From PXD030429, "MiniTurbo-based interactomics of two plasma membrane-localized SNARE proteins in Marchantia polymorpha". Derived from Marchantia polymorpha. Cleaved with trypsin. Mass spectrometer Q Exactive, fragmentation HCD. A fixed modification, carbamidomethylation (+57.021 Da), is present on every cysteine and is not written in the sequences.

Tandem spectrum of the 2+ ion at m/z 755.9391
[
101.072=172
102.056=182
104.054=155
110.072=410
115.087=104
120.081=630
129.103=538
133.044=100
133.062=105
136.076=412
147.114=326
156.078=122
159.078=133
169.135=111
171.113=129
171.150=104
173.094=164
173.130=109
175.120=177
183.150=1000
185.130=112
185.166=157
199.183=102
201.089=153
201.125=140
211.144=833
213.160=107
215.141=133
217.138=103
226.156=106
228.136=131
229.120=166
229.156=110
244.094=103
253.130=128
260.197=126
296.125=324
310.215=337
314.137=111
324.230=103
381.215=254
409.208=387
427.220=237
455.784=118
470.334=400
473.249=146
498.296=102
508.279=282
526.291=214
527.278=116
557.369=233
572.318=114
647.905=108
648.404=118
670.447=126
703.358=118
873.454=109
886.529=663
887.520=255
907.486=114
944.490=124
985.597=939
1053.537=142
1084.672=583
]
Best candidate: ESPIVVESISPLIK
Est. probability: 0.99
PTMs: none
Chemical formula: C69H119N15O22
Theoretical neutral mass: 1509.8654 Da
Error: -1.2 ppm
Intensity explained: 44%
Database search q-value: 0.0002
Precursor neutral mass: 1509.864 Da
Identified fragments:
[
101.072=172 <unknown>
102.056=182 <a1>
104.054=155 <unknown>
110.072=410 <unknown>
115.087=104 <unknown>
120.081=630 <unknown>
129.103=538 <y1-H2O>
133.044=100 <unknown>
133.062=105 <unknown>
136.076=412 <unknown>
147.114=326 <y1>
156.078=122 <unknown>
159.078=133 <unknown>
169.135=111 <unknown>
171.113=129 <unknown>
171.150=104 <unknown>
173.094=164 <unknown>
173.130=109 <unknown>
175.120=177 <unknown>
183.150=1000 <unknown>
185.130=112 <unknown>
185.166=157 <unknown>
199.183=102 <unknown>
201.089=153 <unknown>
201.125=140 <unknown>
211.144=833 <unknown>
213.160=107 <unknown>
215.141=133 <unknown>
217.138=103 <unknown>
226.156=106 <unknown>
228.136=131 <unknown>
229.120=166 <unknown>
229.156=110 <unknown>
244.094=103 <unknown>
253.130=128 <unknown>
260.197=126 <y2>
296.125=324 <b3-H2O>
310.215=337 <PIV internal>
314.137=111 <b3>
324.230=103 <PLI internal>
381.215=254 <unknown>
409.208=387 <b4-H2O>
427.220=237 <b4>
455.784=118 <unknown>
470.334=400 <y4>
473.249=146 <unknown>
498.296=102 <a5>
508.279=282 <b5-H2O>
526.291=214 <b5>
527.278=116 <unknown>
557.369=233 <y5>
572.318=114 <unknown>
647.905=108 <y12^2+>
648.404=118 <y12^2+ 13C>
670.447=126 <y6>
703.358=118 <unknown>
873.454=109 <unknown>
886.529=663 <y8>
887.520=255 <unknown>
907.486=114 <unknown>
944.490=124 <unknown>
985.597=939 <y9>
1053.537=142 <unknown>
1084.672=583 <y10>
]